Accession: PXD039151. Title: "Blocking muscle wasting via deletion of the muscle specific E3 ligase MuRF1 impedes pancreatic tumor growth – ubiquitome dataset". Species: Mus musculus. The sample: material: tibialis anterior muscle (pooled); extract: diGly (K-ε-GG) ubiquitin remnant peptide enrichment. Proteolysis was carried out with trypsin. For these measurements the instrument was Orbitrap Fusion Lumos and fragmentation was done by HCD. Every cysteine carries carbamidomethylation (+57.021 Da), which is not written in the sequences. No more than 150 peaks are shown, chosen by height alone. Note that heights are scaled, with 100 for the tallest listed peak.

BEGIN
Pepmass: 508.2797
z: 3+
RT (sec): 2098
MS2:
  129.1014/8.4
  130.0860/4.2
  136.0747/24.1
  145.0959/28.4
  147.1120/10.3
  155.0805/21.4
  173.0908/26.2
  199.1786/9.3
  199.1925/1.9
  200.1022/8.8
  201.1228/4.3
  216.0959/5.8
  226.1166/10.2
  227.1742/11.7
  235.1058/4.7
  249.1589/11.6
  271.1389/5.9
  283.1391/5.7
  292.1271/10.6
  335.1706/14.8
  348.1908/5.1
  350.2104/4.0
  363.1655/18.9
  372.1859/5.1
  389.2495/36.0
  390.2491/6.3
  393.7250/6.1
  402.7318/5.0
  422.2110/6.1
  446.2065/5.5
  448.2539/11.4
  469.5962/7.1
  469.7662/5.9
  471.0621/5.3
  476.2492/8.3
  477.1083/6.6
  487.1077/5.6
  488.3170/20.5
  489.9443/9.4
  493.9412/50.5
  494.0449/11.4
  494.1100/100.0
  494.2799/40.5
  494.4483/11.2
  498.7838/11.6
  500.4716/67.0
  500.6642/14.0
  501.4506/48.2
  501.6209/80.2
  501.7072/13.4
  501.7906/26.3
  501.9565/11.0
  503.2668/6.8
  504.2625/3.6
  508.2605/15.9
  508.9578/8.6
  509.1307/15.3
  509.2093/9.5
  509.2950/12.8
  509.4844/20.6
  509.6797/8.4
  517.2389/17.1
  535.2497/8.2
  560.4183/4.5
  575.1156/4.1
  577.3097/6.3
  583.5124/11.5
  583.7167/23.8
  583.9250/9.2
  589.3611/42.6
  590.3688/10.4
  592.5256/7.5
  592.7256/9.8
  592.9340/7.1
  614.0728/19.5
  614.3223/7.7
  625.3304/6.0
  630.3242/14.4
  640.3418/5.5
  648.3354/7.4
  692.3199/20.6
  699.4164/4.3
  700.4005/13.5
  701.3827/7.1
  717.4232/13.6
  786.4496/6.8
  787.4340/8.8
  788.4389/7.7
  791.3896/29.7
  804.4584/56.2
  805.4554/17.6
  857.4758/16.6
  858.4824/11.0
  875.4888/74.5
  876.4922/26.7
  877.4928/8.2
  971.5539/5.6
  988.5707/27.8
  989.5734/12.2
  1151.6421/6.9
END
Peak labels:
y1-18: 129.1014
y1-17: 130.0860
imm Y: 136.0747
a2: 145.0959
y1: 147.1120
b2-18: 155.0805
b2: 173.0908
AGA internal: 200.1022
TV internal: 201.1228
SQ internal: 216.0959
b3-18: 226.1166
AY internal: 235.1058
b4-18: 283.1391
GAY internal: 292.1271
AYI internal: 348.1908
y5-18^2: 350.2104
AGAY internal: 363.1655
b5: 372.1859
y2: 389.2495
y2 13C: 390.2491
y6-18^2: 393.7250
y6^2: 402.7318
y3: 488.3170
b6-18: 517.2389
b6: 535.2497
y4: 589.3611
y4 13C: 590.3688
b7-18: 630.3242
y11^2: 640.3418
b7: 648.3354
y5-18: 699.4164
y5-17: 700.4005
y5: 717.4232
y6-18: 786.4496
y6-17: 787.4340
y6-17 13C: 788.4389
y6: 804.4584
y6 13C: 805.4554
y7-18: 857.4758
y7-18 13C: 858.4824
y7: 875.4888
y7 13C: 876.4922
y7 13C2: 877.4928
y8-17: 971.5539
y8: 988.5707
y8 13C: 989.5734
y9: 1151.6421
Likeliest peptide: ATAGAYIASQTVK(gg)K (0.99)
Modifications: a diglycine remnant of ubiquitin on K13
Chemical formula: C66H111N19O22
Mass error: +1.4 ppm
Matched intensity: 44%
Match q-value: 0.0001
Species: Mus musculus
Observed mass: 1521.817 Da